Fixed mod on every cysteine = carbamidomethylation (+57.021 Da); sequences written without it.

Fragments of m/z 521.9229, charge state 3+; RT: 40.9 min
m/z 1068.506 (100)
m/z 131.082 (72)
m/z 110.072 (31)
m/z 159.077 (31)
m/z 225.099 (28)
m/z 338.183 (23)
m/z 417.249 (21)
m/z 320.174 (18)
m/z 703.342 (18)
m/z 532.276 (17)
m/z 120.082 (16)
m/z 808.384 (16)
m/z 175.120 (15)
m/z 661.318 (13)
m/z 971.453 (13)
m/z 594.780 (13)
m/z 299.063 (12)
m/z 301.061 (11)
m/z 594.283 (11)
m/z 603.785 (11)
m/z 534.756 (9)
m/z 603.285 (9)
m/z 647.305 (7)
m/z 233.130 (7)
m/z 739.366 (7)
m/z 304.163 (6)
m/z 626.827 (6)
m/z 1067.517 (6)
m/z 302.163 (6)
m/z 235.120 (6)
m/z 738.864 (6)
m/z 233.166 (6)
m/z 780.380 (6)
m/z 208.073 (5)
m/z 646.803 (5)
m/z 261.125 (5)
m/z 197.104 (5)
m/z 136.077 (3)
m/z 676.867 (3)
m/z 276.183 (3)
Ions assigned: 175.120 y1 | 304.163 y2 | 417.249 y3 | 532.276 y4 | 661.318 y5 | 808.384 y6 | 971.453 y7 | 1068.506 y8 | 534.756 y8(2+) | 603.285 y9(2+) | 646.803 y10(2+) | 703.342 y11(2+) | 738.864 y12(2+) | 159.077 b2 | 594.283 y9-18(2+) | 131.082 a2 | 197.104 int. SH-28 | 225.099 int. SH | 233.130 int. PY-28 | 235.120 int. HP | 261.125 int. PY | 320.174 int. LSH-18 | 338.183 int. LSH | 110.072 immonium H | 120.082 immonium F | 136.077 immonium Y | 594.780 y9-18(2+)+i | 603.785 y9(2+)+i | 647.305 y10(2+)+i | 739.366 y12(2+)+i
Possible sequences:
1) SALSHPYFQ(deam)DLER [0.99]
Molecular formula: C70H102N18O23; Monoisotopic mass: 1562.7365 Da; Error: +6.6 ppm; Protein: Cyclin-dependent kinase 6 (CDK6, Q00534); Neutral mass: 1562.747 Da; Stretches of unproven order: none

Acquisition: The sample analysed here came from Homo sapiens. The fragmentation method was HCD.